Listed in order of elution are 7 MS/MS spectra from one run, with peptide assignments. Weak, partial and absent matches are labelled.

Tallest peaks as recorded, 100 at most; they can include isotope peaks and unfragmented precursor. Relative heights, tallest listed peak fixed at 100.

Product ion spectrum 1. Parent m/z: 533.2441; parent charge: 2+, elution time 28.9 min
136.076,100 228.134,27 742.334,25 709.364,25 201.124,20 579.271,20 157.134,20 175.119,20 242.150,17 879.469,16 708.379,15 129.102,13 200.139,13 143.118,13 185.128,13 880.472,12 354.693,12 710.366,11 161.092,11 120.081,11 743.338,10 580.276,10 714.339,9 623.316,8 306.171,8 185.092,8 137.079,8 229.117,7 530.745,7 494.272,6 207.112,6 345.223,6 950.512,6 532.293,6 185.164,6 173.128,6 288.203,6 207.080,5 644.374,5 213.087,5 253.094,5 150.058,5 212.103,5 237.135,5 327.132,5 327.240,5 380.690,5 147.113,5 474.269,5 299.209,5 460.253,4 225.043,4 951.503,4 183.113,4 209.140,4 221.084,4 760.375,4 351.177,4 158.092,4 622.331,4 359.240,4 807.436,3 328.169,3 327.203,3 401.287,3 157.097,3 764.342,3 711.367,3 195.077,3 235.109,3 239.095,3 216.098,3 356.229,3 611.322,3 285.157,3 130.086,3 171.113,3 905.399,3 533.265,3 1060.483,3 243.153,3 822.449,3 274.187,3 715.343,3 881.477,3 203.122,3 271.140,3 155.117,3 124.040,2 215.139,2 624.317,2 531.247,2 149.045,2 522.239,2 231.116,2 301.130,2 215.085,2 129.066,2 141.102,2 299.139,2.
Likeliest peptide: HVGGPMYYAA
Posterior probability: 0.60
Alternatives: something unlisted (0.40)
Precursor neutral mass: 1064.474 Da
Ions assigned: 161.09 y2, 237.14 b2, 351.18 b4, 579.27 b6, 742.33 b7, 905.40 b8, 209.14 a2, 714.34 a7, 212.10 int(GGP), 136.08 immonium Y, 137.08 immonium Y isotope, 580.28 b6 isotope, 715.34 a7 isotope, 743.34 b7 isotope

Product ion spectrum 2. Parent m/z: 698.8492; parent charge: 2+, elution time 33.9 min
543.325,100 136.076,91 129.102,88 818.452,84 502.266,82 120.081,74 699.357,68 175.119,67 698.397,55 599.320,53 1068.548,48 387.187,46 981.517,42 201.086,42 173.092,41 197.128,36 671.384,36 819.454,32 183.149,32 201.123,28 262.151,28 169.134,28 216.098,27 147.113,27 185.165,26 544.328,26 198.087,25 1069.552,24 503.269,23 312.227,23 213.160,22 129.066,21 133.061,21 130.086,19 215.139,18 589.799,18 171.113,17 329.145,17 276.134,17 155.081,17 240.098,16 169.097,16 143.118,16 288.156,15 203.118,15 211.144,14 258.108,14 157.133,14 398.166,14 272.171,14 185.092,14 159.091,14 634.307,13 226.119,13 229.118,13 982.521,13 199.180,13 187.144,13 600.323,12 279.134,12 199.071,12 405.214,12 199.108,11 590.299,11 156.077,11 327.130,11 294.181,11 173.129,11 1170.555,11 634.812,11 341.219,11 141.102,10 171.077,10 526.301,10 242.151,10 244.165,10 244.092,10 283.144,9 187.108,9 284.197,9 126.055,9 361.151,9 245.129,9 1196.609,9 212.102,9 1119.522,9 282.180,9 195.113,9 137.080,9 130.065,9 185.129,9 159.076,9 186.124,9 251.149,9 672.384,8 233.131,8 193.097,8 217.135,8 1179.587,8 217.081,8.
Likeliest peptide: AEQSYFQPAISR
Posterior probability: 0.99
Intensity explained: 38%
Taxon: Mus musculus
Precursor neutral mass: 1395.684 Da
Termini: one end was not made by the enzyme
Ions assigned: 175.12 y1, 262.15 y2, 543.33 y5, 671.38 y6, 818.45 y7, 981.52 y8, 1068.55 y9, 1196.61 y10, 201.09 b2, 329.15 b3, 526.30 y5-NH3, 1179.59 y10-NH3, 589.80 y10-H2O(2+), 398.17 b4-H2O, 173.09 a2, 282.18 int(PAI), 120.08 immonium F, 136.08 immonium Y, 137.08 immonium Y isotope, 544.33 y5 isotope, 590.30 y10-H2O(2+) isotope, 672.38 y6 isotope, 819.45 y7 isotope, 982.52 y8 isotope, 1069.55 y9 isotope

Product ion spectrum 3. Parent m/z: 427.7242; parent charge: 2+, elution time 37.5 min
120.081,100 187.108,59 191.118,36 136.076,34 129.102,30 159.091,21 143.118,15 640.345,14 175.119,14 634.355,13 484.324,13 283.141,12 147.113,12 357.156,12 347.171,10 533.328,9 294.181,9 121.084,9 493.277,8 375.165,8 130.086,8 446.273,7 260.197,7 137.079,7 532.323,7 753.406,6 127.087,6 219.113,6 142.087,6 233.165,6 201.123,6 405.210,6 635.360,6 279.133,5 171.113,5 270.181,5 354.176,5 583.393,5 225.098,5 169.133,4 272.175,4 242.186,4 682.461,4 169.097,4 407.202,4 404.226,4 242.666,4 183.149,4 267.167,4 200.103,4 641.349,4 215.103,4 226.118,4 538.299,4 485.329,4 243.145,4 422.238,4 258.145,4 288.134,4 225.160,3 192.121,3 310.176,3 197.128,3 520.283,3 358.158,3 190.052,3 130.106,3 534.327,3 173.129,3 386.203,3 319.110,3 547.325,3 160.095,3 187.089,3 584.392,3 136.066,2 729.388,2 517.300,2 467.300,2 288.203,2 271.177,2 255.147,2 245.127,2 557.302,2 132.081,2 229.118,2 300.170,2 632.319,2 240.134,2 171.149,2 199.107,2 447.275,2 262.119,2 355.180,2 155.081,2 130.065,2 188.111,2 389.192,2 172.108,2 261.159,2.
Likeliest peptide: DVFAQFK
Posterior probability: 0.70
Alternatives: something unlisted (0.30)
Precursor neutral mass: 853.434 Da
Ions assigned: 147.11 y1, 294.18 y2, 422.24 y3, 493.28 y4, 640.35 y5, 215.10 b2, 129.10 y1-H2O, 130.09 y1-NH3, 404.23 y3-H2O, 405.21 y3-NH3, 187.11 a2, 347.17 int(FAQ), 120.08 immonium F, 121.08 immonium F isotope, 130.11 y1-H2O isotope, 188.11 a2 isotope, 641.35 y5 isotope

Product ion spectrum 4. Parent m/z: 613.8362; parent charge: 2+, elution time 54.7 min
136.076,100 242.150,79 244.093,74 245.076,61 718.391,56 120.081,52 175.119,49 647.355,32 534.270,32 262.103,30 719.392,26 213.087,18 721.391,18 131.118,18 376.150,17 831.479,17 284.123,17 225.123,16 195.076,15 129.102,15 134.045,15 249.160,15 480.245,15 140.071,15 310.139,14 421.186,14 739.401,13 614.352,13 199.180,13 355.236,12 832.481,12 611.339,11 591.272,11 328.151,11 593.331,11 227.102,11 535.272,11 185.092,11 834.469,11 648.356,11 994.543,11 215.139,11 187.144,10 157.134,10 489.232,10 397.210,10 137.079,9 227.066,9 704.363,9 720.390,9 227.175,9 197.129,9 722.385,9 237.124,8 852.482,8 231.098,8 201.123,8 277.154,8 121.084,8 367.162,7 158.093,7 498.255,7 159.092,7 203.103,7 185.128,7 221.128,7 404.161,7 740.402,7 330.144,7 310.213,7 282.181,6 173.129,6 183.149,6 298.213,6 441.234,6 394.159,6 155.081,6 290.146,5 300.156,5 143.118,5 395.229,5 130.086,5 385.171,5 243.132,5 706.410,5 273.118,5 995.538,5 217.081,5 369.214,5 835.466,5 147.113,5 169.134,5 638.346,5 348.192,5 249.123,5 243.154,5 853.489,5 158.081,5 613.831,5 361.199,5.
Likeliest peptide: LQLGPETLLQD
Posterior probability: 0.99
Intensity explained: 31%
Taxon: Mus musculus
Precursor neutral mass: 1225.658 Da
Termini: one end was not made by the enzyme
Ions assigned: 134.05 y1, 262.10 y2, 242.15 b2, 355.24 b3, 638.35 b6, 739.40 b7, 852.48 b8, 244.09 y2-H2O, 245.08 y2-NH3, 225.12 b2-NH3, 395.23 b4-NH3, 721.39 b7-H2O, 834.47 b8-H2O, 613.83 prec(2+), 284.12 int(GPE), 310.14 int(PET-H2O), 328.15 int(PET), 385.17 int(GPET), 397.21 int(LGPE), 441.23 int(PETL), 243.15 b2 isotope, 740.40 b7 isotope, 835.47 b8-H2O isotope, 853.49 b8 isotope

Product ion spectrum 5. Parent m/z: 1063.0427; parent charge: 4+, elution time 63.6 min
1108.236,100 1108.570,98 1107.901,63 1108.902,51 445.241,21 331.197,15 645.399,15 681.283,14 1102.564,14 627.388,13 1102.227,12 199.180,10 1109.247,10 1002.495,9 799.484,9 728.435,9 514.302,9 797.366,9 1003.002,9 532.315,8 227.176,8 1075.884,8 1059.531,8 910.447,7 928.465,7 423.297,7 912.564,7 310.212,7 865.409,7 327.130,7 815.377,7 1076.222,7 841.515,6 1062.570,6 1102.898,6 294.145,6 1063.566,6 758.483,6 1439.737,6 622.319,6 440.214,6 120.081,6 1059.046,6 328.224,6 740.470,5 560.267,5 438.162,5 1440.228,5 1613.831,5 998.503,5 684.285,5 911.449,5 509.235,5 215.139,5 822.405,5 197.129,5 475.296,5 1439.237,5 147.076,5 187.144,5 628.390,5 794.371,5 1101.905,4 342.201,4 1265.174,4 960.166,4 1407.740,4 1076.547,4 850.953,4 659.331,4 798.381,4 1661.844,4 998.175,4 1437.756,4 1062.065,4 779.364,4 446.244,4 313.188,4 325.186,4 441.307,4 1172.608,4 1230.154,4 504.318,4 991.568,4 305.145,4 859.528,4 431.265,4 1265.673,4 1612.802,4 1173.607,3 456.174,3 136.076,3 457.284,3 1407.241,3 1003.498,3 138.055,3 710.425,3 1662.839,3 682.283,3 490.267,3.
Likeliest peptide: ILDEN(+0.98)GATLPPGQEGDIALQVLPERPFGLFTHYVDNPSK
Posterior probability: 0.85
Alternatives: something unlisted (0.15)
Intensity explained: 56%
Taxon: Mus musculus
Precursor neutral mass: 4248.142 Da
Ions assigned: 331.20 y3, 445.24 y4, 560.27 y5, 659.33 y6, 822.41 y7, 1002.50 y17(2+), 1059.05 y18(2+), 1172.61 y20(2+), 1407.24 y25(2+), 1612.80 y29(2+), 1107.90 y30(3+), 227.18 b2, 342.20 b3, 815.38 b8, 928.47 b9, 313.19 y3-H2O, 797.37 b8-H2O, 910.45 b9-H2O, 199.18 a2, 310.21 int(VLP), 327.13 int(DNP), 509.24 int(PPGQE), 120.08 immonium F, 136.08 immonium Y, 446.24 y4 isotope, 911.45 b9-H2O isotope, 1003.00 y17(2+) isotope, 1003.50 y17(2+) 2nd isotope, 1108.24 y30(3+) isotope, 1108.57 y30(3+) 2nd isotope, 1108.90 y30(3+) 3rd isotope, 1407.74 y25(2+) isotope

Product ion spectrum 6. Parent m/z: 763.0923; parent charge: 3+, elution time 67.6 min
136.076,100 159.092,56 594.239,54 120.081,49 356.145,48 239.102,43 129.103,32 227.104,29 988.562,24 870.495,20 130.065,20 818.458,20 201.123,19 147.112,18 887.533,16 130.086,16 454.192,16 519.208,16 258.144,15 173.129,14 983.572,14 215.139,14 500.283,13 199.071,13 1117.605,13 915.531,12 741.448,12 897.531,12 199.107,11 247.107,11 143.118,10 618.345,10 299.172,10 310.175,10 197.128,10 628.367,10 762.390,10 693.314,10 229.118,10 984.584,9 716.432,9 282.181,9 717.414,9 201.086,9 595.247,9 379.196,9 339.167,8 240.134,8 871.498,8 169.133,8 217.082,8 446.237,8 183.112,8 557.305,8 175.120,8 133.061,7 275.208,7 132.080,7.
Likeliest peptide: KN(+0.98)GLTLIELWEGLTVDDIKK as its M+1 isotope
Posterior probability: 0.90
Intensity explained: 34%
Taxon: Mus musculus
Precursor neutral mass: 2286.255 Da (M+1 peak)
Ions assigned: 147.11 y1, 275.21 y2, 618.35 y5, 717.41 y6, 818.46 y7, 988.56 y9, 1117.61 y10, 258.14 b5(2+), 628.37 b6, 741.45 b7, 870.50 b8, 983.57 b9, 129.10 y1-H2O, 130.09 y1-NH3, 227.10 b2-NH3, 199.11 b4-NH3(2+), 159.09 immonium W, 871.50 b8 isotope, 984.58 b9 isotope

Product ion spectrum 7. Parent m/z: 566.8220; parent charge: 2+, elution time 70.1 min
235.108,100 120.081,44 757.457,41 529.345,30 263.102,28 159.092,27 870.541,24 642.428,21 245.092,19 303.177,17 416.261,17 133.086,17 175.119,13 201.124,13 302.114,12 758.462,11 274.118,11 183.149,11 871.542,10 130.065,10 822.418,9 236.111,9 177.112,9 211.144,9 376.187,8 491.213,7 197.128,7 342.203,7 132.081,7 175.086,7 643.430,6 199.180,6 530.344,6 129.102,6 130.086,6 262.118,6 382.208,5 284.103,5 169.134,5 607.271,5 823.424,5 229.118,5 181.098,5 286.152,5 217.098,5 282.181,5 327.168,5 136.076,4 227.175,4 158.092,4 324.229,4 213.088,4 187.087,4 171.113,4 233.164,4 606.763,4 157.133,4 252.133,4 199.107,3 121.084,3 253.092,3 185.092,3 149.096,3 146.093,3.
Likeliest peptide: DFLDILLGAR
Posterior probability: 0.99
Intensity explained: 65%
Taxon: Mus musculus
Precursor neutral mass: 1131.629 Da
Termini: one end was not made by the enzyme
Ions assigned: 175.12 y1, 303.18 y3, 416.26 y4, 529.35 y5, 642.43 y6, 757.46 y7, 870.54 y8, 263.10 b2, 376.19 b3, 491.21 b4, 158.09 y1-NH3, 286.15 y3-NH3, 245.09 b2-H2O, 235.11 a2, 171.11 int(LG), 199.18 int(IL-CO), 201.12 int(LD-CO), 227.18 int(IL), 229.12 int(LD), 342.20 int(LDI), 120.08 immonium F, 121.08 immonium F isotope, 236.11 a2 isotope, 530.34 y5 isotope, 643.43 y6 isotope, 758.46 y7 isotope, 871.54 y8 isotope

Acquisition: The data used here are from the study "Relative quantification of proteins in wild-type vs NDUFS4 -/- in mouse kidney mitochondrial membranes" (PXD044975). The biological material was derived from Mus musculus. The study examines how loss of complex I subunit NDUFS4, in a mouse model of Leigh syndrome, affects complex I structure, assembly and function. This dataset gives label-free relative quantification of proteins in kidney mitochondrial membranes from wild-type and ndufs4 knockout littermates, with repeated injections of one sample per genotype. Conditions of this sample: material: kidney mitochondrial membranes; genotype: wild type; health: healthy; time: age 4-5 weeks. Digestion protease: trypsin. Acquisition: HCD on Q Exactive HF.